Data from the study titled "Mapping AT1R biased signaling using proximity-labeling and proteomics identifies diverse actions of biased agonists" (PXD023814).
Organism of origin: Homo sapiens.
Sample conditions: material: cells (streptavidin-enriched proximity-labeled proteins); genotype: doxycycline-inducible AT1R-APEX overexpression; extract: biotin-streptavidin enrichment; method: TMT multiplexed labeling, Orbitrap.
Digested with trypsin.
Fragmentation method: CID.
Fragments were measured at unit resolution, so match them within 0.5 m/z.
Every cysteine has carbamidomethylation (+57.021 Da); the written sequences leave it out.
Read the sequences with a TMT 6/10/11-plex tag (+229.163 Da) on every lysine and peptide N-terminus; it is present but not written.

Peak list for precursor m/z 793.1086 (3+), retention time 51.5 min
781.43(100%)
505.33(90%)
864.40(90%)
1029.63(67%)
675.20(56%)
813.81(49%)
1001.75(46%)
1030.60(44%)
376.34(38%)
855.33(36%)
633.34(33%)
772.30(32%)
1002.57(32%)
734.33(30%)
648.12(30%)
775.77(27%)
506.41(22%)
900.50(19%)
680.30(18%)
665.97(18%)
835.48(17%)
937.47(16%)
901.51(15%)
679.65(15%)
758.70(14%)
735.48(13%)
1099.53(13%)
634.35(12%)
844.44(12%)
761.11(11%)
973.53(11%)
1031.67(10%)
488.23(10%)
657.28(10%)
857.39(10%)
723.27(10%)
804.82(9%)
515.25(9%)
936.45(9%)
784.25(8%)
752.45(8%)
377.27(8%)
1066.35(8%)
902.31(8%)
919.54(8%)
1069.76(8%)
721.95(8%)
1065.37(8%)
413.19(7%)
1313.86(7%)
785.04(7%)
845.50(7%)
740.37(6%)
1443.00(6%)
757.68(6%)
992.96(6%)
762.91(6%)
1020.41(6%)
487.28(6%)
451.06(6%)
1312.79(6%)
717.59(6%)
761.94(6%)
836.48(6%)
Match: ITLTEIEPSVETTTQEK (99%)
Modified residues: only the fixed ones; Formula: C98[13C]8H179N21[15N]2O37; Calculated monoisotopic mass: 2376.3041 Da; Share of listed intensity explained: 51%; Bond coverage: 9 of 16; From protein: Reticulon-1 (RTN1, Q16799); Position in protein: 283-299; Measured neutral mass: 2376.304 Da
Peak annotations:
781.43(100%) [none]
505.33(90%) [y2]
864.40(90%) [none]
1029.63(67%) [b7]
675.20(56%) [y10^2+]
813.81(49%) [none]
1001.75(46%) [b16^2+]
1030.60(44%) [b7 iso1]
376.34(38%) [y1]
855.33(36%) [none]
633.34(33%) [y3]
772.30(32%) [b12^2+]
1002.57(32%) [none]
734.33(30%) [y4]
648.12(30%) [b10-H2O^2+]
775.77(27%) [none]
506.41(22%) [y2 iso1]
900.50(19%) [b6]
680.30(18%) [none]
665.97(18%) [y10-H2O^2+]
835.48(17%) [y5]
937.47(16%) [b15^2+]
901.51(15%) [none]
679.65(15%) [none]
758.70(14%) [none]
735.48(13%) [y4 iso1]
1099.53(13%) [none]
634.35(12%) [y3 iso1]
844.44(12%) [none]
761.11(11%) [none]
973.53(11%) [none]
1031.67(10%) [none]
488.23(10%) [y2-NH3]
657.28(10%) [b10^2+]
857.39(10%) [none]
723.27(10%) [none]
804.82(9%) [none]
515.25(9%) [none]
936.45(9%) [y6]
784.25(8%) [none]
752.45(8%) [none]
377.27(8%) [y1 iso1]
1066.35(8%) [none]
902.31(8%) [none]
919.54(8%) [y6-NH3]
1069.76(8%) [none]
721.95(8%) [none]
1065.37(8%) [none]
413.19(7%) [none]
1313.86(7%) [none]
785.04(7%) [none]
845.50(7%) [none]
740.37(6%) [none]
1443.00(6%) [none]
757.68(6%) [none]
992.96(6%) [none]
762.91(6%) [b12-H2O^2+]
1020.41(6%) [none]
487.28(6%) [y2-H2O]
451.06(6%) [none]
1312.79(6%) [b10]
717.59(6%) [none]
761.94(6%) [none]
836.48(6%) [y5 iso1]